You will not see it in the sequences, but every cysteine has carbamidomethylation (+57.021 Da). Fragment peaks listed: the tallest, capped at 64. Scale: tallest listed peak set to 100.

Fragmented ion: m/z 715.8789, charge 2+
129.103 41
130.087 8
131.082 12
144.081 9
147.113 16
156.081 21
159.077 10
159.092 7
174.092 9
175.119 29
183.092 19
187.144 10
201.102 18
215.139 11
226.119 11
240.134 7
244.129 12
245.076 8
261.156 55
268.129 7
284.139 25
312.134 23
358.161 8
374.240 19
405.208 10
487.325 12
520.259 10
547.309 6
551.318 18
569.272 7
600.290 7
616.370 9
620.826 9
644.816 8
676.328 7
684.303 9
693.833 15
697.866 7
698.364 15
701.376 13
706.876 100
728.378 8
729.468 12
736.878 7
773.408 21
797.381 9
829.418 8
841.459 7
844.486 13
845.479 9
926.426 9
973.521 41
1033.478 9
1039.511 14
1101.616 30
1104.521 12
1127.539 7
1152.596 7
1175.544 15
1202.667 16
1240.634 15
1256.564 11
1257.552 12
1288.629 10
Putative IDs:
1) [+42.0106]-WTKEDLELINK (confidence 0.99)
Share of listed intensity explained: 52%
Cleavages seen: 9 of 10
Residues whose order the peaks leave open: D5-L6
Interpreted peaks:
mz,ion
147.113,y1
261.156,y2
374.240,y3
487.325,y4
616.370,y5
844.486,y7
973.521,y8
1101.616,y9
1202.667,y10
129.103,y1-H2O
130.087,y1-NH3
244.129,y2-NH3
312.134,b2-H2O
569.272,b4-H2O
684.303,b5-H2O
797.381,b6-H2O
926.426,b7-H2O
1039.511,b8-H2O
520.259,b8-H2O^2
1152.596,b9-H2O
201.102,a1
706.876,precursor-H2O^2
245.076,ED internal
358.161,EDL internal
159.092,imm(W)

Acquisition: The sample derives from Homo sapiens. Enzymatic digestion was performed using trypsin. The experiment used HCD for fragmentation.